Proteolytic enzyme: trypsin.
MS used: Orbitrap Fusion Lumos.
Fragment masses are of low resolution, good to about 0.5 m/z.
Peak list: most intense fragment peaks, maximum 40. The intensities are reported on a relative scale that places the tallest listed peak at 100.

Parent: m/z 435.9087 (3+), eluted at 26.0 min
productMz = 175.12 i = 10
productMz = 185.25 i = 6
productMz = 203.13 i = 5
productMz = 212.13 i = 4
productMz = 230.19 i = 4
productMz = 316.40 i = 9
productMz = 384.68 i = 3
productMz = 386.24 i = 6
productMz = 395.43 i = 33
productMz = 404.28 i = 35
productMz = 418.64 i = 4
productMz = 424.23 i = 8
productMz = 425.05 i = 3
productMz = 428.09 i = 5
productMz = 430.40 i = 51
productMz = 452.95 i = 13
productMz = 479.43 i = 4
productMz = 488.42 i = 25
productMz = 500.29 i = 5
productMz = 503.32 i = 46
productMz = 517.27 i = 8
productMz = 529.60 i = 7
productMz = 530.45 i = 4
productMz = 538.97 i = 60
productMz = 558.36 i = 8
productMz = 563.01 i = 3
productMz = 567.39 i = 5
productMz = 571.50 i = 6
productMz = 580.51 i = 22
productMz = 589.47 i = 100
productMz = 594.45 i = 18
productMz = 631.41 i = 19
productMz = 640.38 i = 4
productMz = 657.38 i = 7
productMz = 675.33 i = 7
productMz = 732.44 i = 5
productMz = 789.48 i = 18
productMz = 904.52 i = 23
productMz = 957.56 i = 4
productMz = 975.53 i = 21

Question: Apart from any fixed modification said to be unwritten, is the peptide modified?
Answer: No, there is none to report.

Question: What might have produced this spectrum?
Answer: KTTADGTKVTQR - 99%

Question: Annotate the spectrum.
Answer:
y1 175.12
y3 404.28
y4 503.32
y5 631.41
y5²⁺ 316.40
y6 732.44
y7 789.48
y7²⁺ 395.43
y8 904.52
y8²⁺ 452.95
y9 975.53
y9²⁺ 488.42
y10²⁺ 538.97
y11²⁺ 589.47
b2 230.19
b5 517.27
b7 675.33
y9-H2O 957.56
y9-H2O²⁺ 479.43
y11-H2O²⁺ 580.51
b2-H2O 212.13
b5-NH3 500.29
b7-H2O 657.38